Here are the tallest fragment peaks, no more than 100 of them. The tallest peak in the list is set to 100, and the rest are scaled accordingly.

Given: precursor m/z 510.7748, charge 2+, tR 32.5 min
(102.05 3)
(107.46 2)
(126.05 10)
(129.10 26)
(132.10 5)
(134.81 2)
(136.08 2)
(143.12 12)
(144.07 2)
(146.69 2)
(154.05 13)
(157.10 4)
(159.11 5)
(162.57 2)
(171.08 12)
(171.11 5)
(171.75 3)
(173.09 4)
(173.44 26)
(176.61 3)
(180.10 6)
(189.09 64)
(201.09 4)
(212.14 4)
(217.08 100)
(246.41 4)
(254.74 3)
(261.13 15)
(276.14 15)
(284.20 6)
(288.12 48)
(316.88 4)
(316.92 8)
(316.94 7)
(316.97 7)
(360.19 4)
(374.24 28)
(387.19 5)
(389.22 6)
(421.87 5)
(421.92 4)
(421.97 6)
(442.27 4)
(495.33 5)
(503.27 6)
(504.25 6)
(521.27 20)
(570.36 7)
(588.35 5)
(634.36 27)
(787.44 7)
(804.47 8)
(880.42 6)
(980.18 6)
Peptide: SEAVIM[+15.9949]KNL
Certainty: confident, 99%
Runners-up: nothing close
Calculated monoisotopic mass: 1019.5321 Da | Matched intensity: 67% | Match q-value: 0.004 | Precursor neutral mass: 1019.535 Da | Residues whose order the peaks leave open: S1-E2, K7-N8
Fragment matches:
217.08  b2
189.09  a2
288.12  b3
374.24  y3
634.36  y5
521.27  y4
261.13  internal-IM[+15.9949]
276.14  internal-M[+15.9949]K
143.12  internal-AV-CO
804.47  y7
787.44  y7-NH3
570.36  y5-CH4SO
503.27  y4-H2O
504.25  y4-NH3
389.22  internal-IM[+15.9949]K
284.20  internal-AVI
171.11  internal-AV
387.19  b4
132.10  y1
173.09  internal-EA-CO
201.09  internal-EA
360.19  internal-VIM[+15.9949]
102.05  imm. E

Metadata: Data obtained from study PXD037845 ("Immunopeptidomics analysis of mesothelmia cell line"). The sample derives from Homo sapiens. Enzyme field: none; sample not digested. Data were collected on Orbitrap Fusion.